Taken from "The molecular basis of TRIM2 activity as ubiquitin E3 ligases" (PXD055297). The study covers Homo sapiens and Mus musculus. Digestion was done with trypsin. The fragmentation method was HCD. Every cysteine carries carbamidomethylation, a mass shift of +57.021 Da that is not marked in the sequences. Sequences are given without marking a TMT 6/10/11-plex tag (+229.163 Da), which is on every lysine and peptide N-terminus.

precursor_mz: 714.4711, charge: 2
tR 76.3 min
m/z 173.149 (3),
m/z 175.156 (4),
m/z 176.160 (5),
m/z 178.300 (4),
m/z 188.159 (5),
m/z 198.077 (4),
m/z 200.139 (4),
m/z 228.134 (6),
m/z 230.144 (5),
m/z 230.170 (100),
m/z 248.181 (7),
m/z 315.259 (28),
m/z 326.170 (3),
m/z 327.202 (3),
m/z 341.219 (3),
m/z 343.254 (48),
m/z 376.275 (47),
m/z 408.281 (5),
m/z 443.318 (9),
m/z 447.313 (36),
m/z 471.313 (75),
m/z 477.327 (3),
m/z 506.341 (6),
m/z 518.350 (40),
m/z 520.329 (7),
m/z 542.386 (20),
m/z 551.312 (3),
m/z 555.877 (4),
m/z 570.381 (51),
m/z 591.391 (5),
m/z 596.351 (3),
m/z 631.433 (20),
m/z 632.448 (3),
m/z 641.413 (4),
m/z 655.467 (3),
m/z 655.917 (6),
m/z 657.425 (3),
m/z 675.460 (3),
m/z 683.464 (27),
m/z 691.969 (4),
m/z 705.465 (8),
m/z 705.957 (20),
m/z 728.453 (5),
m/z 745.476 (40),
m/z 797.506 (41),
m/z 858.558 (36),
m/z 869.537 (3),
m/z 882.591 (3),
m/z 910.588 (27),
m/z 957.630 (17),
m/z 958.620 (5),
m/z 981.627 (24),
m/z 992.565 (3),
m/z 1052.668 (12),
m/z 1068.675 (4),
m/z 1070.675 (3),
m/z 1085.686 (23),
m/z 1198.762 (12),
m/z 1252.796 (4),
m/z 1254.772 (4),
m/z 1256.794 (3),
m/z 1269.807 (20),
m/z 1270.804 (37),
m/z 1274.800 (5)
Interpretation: LQVINLAAK (confidence 0.99)
Formula: C60[13C]8H120N14[15N]2O16
Calculated monoisotopic mass: 1426.9277 Da
Mass error: -0.1 ppm
Backbone bonds with an ion: 8 of 8
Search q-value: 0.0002
Residues the ladder does not order: none
Assigned peaks: 230.17 tag ion; 471.31 b2+; 570.38 b3+; 343.25 b1+; 376.28 y1+; 797.51 b5+; 745.48 y5+; 518.35 y3+; 447.31 y2+; 858.56 y6+; 315.26 a1+; 683.46 b4+; 910.59 b6+; 981.63 b7+; 1085.69 y8+; 542.39 a3+; 705.96 parent-NH3++; 631.43 y4+; 957.63 y7+; 1052.67 b8+; 443.32 a2+; 705.47 parent-H2O++; 228.13 int. QV; 728.45 y5-NH3+; 200.14 int. QV-CO; 882.59 a6+; 327.20 int. VIN; 655.47 a4+; 341.22 int. QVI